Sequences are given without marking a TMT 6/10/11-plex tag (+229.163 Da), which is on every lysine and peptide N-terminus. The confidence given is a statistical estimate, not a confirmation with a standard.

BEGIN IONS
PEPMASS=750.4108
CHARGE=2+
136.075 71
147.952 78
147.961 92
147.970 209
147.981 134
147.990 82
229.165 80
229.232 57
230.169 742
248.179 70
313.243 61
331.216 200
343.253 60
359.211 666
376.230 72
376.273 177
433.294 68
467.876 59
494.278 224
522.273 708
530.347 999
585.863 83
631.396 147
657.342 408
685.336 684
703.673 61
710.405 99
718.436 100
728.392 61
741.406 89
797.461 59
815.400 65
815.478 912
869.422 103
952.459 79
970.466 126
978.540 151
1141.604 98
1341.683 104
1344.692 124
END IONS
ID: EYYPSTPGK
ID confidence: high
PTMs: only the fixed ones
Calculated mass: 1498.8073 Da
Matched intensity: 79%
Bonds covered: 7 of 8
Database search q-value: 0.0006
Protein: Filamin B (FLNB, A0A8C0PEU4)
Measured neutral mass: 1498.807 Da
Peptide ends: one end was not made by the enzyme
Order not shown by the fragments: P4-S5
Assignments:
m/z 530.347: y3+
m/z 815.478: y6+
m/z 230.169: cleaved tag
m/z 522.273: b2+
m/z 685.336: b3+
m/z 359.211: b1+
m/z 657.342: a3+
m/z 494.278: a2+
m/z 331.216: a1+
m/z 376.273: y1+
m/z 978.540: y7+
m/z 631.396: y4+
m/z 970.466: b6+
m/z 869.422: b5+
m/z 1141.604: y8+
m/z 741.406: parent-H2O++
m/z 952.459: b6-H2O+
m/z 136.075: Y immonium
m/z 433.294: y2+
m/z 797.461: y6-H2O+

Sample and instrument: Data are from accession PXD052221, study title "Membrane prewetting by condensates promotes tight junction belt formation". Species: Canis lupus familiaris. Experimental condition: strain: MDCK-II. The protein sample was treated with trypsin for digestion. Measurements were performed with Orbitrap Fusion Lumos as the instrument.